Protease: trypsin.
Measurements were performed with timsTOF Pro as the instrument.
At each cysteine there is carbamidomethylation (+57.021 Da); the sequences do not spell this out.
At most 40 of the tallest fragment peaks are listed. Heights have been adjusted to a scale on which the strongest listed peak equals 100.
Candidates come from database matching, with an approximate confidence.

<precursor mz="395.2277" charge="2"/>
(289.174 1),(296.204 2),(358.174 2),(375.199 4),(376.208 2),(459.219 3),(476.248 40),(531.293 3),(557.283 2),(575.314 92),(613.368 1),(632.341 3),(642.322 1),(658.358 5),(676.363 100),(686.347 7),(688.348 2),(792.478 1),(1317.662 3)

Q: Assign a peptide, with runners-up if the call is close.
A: ITVTAER
Certainty: 99%

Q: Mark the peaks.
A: 358.174 (y3-NH3) | 375.199 (y3) | 459.219 (y4-NH3) | 476.248 (y4) | 575.314 (y5) | 658.358 (y6-H2O) | 676.363 (y6)

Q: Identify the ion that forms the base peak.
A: That's y6 at m/z 676.363, in other words the last 6 residues (TVTAER), charge 1+.

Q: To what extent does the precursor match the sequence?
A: The theoretical m/z is 395.2269, which gives an error of +2.1 ppm.

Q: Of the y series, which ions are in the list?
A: y3, y4, y5 and y6.

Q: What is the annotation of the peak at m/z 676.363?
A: The ion y6 gives the peak at m/z 676.363; it corresponds to the last 6 residues (TVTAER), charge 1+.